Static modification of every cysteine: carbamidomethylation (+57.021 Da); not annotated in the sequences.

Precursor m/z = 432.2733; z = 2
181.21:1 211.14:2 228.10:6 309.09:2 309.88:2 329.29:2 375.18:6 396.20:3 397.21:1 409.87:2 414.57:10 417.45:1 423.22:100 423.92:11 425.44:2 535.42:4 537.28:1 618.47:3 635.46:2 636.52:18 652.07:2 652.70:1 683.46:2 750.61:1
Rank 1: LNTLLQR(+6.02) (99%)
PTMs: a heavy SILAC label on R7 | Theoretical neutral mass: 862.5332 Da | Mass error: -1.3 ppm | Cleavages seen: 3 of 6 | Protein match: Heterogeneous nuclear ribonucleoprotein U (Hnrnpu, Q8VEK3) | Location: 528-534 | Neutral mass: 862.532 Da
Peak annotations: 181.21 y(1)+, 211.14 b(2)-NH3+, 228.10 b(2)+, 329.29 b(3)+, 423.22 p-H2O++, 535.42 y(4)+, 618.47 y(5)-H2O+, 636.52 y(5)+, 683.46 b(6)+

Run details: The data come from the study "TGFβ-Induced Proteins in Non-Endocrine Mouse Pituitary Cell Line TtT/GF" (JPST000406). The sample was prepared from Mus musculus. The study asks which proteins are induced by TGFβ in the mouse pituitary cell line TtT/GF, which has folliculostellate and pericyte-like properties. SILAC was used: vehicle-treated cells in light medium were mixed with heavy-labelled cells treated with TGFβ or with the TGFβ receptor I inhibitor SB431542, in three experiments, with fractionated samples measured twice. Sample details: strain: TtT/GF; material: cultured cells; silac mix: vehicle (light) and TGFβ (heavy); fraction: fraction 24. The digesting enzyme was trypsin. Analysis was carried out on LTQ Orbitrap. The fragment scans are low resolution (about ±0.5 m/z).